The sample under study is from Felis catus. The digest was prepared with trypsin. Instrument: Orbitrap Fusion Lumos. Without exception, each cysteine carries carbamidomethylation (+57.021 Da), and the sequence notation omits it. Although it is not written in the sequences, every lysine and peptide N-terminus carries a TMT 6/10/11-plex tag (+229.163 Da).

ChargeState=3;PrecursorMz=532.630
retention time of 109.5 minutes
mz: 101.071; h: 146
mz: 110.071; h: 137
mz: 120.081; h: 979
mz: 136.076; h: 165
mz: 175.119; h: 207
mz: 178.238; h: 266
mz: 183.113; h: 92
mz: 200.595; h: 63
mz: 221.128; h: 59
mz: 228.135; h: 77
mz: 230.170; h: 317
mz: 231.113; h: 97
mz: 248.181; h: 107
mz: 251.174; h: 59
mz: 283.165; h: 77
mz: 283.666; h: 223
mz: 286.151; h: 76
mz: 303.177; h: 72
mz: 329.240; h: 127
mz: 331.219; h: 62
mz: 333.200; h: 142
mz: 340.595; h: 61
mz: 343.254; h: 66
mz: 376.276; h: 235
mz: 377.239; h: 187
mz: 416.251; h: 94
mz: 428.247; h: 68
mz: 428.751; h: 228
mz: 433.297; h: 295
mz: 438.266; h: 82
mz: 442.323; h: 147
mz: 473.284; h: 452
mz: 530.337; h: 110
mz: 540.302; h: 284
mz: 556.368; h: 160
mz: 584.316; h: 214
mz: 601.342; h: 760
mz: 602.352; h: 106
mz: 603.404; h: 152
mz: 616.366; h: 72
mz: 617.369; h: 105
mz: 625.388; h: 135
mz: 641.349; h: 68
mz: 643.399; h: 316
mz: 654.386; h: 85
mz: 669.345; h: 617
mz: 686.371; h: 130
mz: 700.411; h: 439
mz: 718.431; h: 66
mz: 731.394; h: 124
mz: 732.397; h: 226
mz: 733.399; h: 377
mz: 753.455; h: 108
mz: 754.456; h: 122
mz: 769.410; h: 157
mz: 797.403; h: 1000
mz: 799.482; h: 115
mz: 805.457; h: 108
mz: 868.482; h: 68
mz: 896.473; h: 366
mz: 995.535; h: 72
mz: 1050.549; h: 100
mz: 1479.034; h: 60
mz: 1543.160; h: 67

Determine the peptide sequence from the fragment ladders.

Precursor neutral mass is 1594.868 Da (m/z 532.630, charge state 3+).

y-ion series, C-terminus onward, starting at 19.018 (water plus a proton):
y1 175.119: +156.101 = R
y2 303.177: +128.058 = Q
y4 473.284: +170.107 = a mass that would fit A + V, or G + L/I
y5 601.342: +128.058 = Q
y6 700.411: +99.069 = V
y7 799.482: +99.071 = V
Subtract the last y ion from the whole peptide (MH+): 796.39 = a gap that this step does not resolve

b ladder (N-terminus first), start = proton (1.007):
b1 377.239: +376.232 = F with the terminal +229.16
b2 540.302: +163.063 = Y
b3 669.345: +129.043 = E
b4 797.403: +128.058 = Q
b5 896.473: +99.070 = V
b6 995.535: +99.062 = V

What the steps support is FYEQVVQ(170.107 Da)QR; they leave the rest open.

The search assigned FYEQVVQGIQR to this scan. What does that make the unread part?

Gap 170.107 -> GI (170.106)
Peptide mass: 1594.867 Da (calculated).

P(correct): 0.99
Marked peaks:
101.071  Q immonium
120.081  F immonium
136.076  Y immonium
175.119  y1
228.135  internal-QV
230.170  tag ion
286.151  y2-NH3
303.177  y2
377.239  b1
473.284  y4
540.302  b2
584.316  y5-NH3
601.342  y5
641.349  a3
669.345  b3
700.411  y6
769.410  a4
797.403  b4
799.482  y7
868.482  a5
896.473  b5
995.535  b6